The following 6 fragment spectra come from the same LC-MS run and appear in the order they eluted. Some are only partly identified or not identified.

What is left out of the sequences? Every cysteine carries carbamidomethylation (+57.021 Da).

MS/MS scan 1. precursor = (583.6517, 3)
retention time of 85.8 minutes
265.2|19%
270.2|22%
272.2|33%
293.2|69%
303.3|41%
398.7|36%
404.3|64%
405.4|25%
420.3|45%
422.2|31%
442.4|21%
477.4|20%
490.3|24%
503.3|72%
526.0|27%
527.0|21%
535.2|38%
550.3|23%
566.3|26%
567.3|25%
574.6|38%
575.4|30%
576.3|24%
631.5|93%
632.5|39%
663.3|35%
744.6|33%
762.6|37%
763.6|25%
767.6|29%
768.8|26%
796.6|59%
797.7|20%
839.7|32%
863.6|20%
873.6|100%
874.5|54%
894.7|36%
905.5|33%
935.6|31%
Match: ALMLAGADVHARDPRR (0.60) / something else (0.40)
Annotated peaks: 422.2 b9²⁺ | 490.3 b10²⁺ | 526.0 b11²⁺ | 839.7 y15²⁺

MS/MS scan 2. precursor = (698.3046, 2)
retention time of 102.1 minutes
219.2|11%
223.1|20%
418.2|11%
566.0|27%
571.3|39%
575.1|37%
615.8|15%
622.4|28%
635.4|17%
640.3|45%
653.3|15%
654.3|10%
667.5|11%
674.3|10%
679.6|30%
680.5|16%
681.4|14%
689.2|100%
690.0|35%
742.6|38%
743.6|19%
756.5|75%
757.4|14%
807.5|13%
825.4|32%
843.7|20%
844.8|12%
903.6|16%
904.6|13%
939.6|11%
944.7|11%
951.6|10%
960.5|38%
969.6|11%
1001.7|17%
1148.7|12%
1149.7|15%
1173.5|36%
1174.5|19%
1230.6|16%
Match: (ac)-M(ox)GFSTADGGGGPGAR (0.90)
Error: +4.4 ppm
Explained intensity: 27%
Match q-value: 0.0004
Stretches of unproven order: M1-G2, F3-A6, D7-G8, G11-R15
Annotated peaks: 219.2 a2 | 571.3 y7 | 635.4 b6-H2O | 653.3 b6 | 689.2 prec-H2O²⁺ | 807.5 b8-H2O | 825.4 b8 | 939.6 b10 | 1149.7 y13

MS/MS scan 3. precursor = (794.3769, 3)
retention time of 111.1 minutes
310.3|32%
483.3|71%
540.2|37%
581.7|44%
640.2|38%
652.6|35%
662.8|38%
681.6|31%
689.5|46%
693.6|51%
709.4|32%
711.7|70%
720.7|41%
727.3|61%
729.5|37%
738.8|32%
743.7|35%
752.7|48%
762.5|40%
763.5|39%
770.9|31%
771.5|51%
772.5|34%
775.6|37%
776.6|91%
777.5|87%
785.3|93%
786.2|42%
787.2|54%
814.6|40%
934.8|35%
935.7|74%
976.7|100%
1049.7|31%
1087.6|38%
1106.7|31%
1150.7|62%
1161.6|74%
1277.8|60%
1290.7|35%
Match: DSSLTCLAGNVSACDAPILSSSR (0.60) / something else (0.40)
Annotated peaks: 738.8 y14²⁺ | 776.6 b15²⁺

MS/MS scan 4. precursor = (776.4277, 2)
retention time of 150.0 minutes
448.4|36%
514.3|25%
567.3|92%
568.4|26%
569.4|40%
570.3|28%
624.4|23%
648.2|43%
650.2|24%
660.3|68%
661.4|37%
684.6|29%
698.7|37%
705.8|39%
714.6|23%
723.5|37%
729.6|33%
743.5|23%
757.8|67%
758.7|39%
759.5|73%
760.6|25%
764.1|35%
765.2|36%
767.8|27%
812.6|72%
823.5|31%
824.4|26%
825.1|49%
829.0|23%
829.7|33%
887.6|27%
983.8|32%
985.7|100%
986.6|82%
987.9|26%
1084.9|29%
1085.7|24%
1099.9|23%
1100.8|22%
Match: EQDPPLLDSLLRR (0.90)
Error: -0.5 ppm
Explained intensity: 25%
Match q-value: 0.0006
Stretches of unproven order: E1-Q2, D3-P5, D8-R13
Annotated peaks: 567.3 b5 | 568.4 b5 13C | 648.2 y11²⁺ | 759.5 y6 | 760.6 y6 13C | 767.8 prec-H2O²⁺ | 985.7 y8

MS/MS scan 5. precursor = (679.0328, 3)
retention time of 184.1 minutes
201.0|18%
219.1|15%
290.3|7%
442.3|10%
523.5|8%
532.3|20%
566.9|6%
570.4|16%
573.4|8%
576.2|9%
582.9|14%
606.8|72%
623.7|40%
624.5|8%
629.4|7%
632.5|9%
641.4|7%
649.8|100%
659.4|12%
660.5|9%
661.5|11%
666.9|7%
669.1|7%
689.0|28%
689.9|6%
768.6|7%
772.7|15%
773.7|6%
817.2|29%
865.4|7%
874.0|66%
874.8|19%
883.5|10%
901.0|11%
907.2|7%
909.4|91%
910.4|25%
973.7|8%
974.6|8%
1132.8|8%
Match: M(ox)PLSALYGTLSLLQQLAEA (0.90)
Error: +2.9 ppm
Explained intensity: 44%
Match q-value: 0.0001
Stretches of unproven order: M1-L6, Y7-L10
Annotated peaks: 201.0 y2-H2O | 219.1 y2 | 290.3 y3 | 523.5 b10-H2O²⁺ | 532.3 b10²⁺ | 566.9 b11-H2O²⁺ | 576.2 b11²⁺ | 623.7 b12-H2O²⁺ | 629.4 b6 | 632.5 b12²⁺ | 641.4 y6-H2O | 659.4 y6 | 689.0 b13²⁺ | 772.7 y7 | 773.7 y7 13C | 817.2 b15²⁺ | 909.4 b17²⁺ | 973.7 b18²⁺ | 1132.8 b11-H2O

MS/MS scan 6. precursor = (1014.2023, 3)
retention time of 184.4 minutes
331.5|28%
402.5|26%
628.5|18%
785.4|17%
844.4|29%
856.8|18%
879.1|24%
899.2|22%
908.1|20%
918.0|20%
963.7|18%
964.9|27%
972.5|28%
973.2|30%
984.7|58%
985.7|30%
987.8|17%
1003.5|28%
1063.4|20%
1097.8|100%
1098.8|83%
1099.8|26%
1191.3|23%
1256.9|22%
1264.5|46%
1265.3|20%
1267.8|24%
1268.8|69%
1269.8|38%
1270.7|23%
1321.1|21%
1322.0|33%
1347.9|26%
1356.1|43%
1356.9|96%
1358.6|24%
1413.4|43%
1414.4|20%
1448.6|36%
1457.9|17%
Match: HNFQVEAVDDITSETSGILQDLLLALAK (0.90)
Error: +2.8 ppm
Explained intensity: 49%
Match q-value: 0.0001
Stretches of unproven order: H1-F3, Q4-I11, T12-T15, G17-I18, D21-L22, L26-K28
Annotated peaks: 331.5 y3 | 402.5 y4 | 628.5 y6 | 844.4 b15²⁺ | 856.8 y8 | 963.7 b18-H2O²⁺ | 972.5 b18²⁺ | 984.7 y9 | 985.7 y9 13C | 1097.8 y10 | 1098.8 y10 13C | 1267.8 y12 | 1268.8 b11 | 1269.8 b11 13C | 1322.0 y25²⁺ | 1356.1 b25²⁺

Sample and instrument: Sample origin: Homo sapiens. Epidermis of reconstructed human skin removed, urea/thiourea lysis, DTT reduction, iodoacetamide alkylation, trypsin digestion, C18 StageTip desalting; nanoLC (PicoFrit C18, 212 min gradient) on LTQ Orbitrap Velos, data-dependent top-20 CID, label-free. Sample details: strain: reconstructed human skin (full-thickness, in vitro); material: epidermis; treatment: unirradiated control; time: 0 hour. The digesting enzyme was trypsin. Fragmentation by CID; spectra measured on LTQ Orbitrap Velos. Low-resolution MS/MS; allow 0.5 m/z on fragment masses.